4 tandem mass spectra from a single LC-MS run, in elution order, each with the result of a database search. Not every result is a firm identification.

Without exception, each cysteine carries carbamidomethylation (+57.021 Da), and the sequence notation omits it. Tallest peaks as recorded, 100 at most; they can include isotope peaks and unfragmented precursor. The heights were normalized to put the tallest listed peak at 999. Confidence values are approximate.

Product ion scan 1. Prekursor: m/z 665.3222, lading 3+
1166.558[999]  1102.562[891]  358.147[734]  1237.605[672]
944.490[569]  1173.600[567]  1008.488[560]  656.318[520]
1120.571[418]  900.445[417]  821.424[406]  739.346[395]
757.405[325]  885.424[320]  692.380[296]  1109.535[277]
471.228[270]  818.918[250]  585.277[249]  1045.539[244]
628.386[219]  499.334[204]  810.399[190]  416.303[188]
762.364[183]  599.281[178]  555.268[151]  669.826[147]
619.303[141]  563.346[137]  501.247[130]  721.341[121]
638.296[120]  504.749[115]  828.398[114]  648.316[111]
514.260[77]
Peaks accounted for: nothing assigned
Proposed sequence: unidentified
Observed mass: 1992.945 Da

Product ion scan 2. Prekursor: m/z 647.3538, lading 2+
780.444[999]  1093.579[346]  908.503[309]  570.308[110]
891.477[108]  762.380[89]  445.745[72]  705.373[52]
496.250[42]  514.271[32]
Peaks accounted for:
ion	m/z
y4+	570.308
y6+	780.444
y7+	908.503
y9+	1093.579
b5+	514.271
y7-NH3+	891.477
y7-H2O++	445.745
b5-H2O+	496.250
Proposed sequence: SLGQQPITFFR - 0.90
Modifications: none
Observed mass: 1292.693 Da

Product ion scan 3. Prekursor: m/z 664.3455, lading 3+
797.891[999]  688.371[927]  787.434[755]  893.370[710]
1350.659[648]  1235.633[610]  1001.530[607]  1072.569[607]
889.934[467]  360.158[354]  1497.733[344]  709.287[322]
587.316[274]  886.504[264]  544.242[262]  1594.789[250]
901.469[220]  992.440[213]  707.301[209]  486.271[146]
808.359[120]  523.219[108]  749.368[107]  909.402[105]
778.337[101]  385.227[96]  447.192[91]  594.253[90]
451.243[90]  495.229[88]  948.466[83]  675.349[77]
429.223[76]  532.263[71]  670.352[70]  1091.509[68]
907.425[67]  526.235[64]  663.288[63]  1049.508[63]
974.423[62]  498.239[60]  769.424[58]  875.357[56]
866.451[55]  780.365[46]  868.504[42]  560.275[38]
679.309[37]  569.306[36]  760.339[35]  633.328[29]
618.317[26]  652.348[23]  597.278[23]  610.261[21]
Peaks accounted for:
ion	m/z
y3+	385.227
y4+	486.271
y5+	587.316
y6+	688.371
y7+	787.434
y8+	886.504
y9+	1001.530
y10+	1072.569
y11+	1235.633
y11++	618.317
y12+	1350.659
y13+	1497.733
y13++	749.368
y14+	1594.789
y14++	797.891
y16++	889.934
y5-H2O+	569.306
y6-H2O+	670.352
y7-H2O+	769.424
y8-H2O+	868.504
int. PFD	360.158
int. SPFD	447.192
int. PFDY	523.219
int. PSPFD	544.242
int. PFDYAD	709.287
Proposed sequence: VIPSPFDYADVVTTTTHK - 0.99
Modifications: none
Observed mass: 1990.015 Da

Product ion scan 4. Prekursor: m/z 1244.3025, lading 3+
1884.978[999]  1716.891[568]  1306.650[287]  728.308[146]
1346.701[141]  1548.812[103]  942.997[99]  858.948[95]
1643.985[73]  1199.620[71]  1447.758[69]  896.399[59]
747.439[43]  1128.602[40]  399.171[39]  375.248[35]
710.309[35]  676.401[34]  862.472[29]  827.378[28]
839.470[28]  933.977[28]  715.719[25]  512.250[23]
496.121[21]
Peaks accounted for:
ion	m/z
y6+	676.401
y7+	747.439
y8+	862.472
y10+	1128.602
y11+	1199.620
y12+	1346.701
y13+	1447.758
y14+	1548.812
y16+	1716.891
y16++	858.948
y18+	1884.978
y18++	942.997
y25++	1306.650
y18-H2O++	933.977
b9-H2O+	839.470
Proposed sequence: GSITSVQAIYVPADDLTDPAPATTFAH(+15.99)LDATTVLSR - 0.40
Observed mass: 3729.886 Da

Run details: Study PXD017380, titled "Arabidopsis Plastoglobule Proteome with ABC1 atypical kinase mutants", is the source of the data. The sample derives from Arabidopsis thaliana. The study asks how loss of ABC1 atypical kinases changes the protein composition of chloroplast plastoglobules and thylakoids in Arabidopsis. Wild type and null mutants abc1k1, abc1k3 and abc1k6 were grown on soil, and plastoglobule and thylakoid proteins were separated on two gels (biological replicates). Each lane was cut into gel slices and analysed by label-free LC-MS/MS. Sample conditions: strain: Col-0; time: 2.5 weeks growth; medium: soil, 16 hour photoperiod. Protein digestion was performed with trypsin. The mass spectrometer was Q Exactive.